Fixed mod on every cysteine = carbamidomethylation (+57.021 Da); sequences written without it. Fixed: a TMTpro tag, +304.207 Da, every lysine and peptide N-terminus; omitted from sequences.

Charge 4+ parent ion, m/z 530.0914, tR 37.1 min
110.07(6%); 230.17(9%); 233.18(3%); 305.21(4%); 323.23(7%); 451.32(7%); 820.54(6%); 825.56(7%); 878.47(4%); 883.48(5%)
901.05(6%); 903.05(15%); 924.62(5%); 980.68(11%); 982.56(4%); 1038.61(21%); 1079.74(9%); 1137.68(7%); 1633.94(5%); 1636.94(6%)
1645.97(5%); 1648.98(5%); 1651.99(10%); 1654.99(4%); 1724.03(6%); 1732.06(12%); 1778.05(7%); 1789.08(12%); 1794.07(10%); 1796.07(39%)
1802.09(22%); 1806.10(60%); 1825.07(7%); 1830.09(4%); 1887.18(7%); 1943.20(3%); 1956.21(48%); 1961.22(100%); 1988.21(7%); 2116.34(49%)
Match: GKEDVPKK
Posterior probability: 90%
Also possible: nothing close
Modifications: only the fixed ones; Chemical formula: C71[13C]28H169N15[15N]8O25; Precursor mass error: +0.1 ppm; Backbone bonds with an ion: 3 of 7; Measured neutral mass: 2116.336 Da; Residues whose order the peaks leave open: G1-D4, P6-K7
Peak annotations:
m/z 305.21: whole tag
m/z 451.32: y1
m/z 980.68: y3
m/z 1038.61: b4
m/z 1079.74: y4
m/z 1137.68: b5

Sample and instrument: The sample originates from Rattus norvegicus. The sample: material: hippocampus; time: young adult (8 weeks old at start); tmt mix: ethanol gavage and water gavage rats; fraction: 11. enzyme=trypsin. MS used: Q Exactive HF.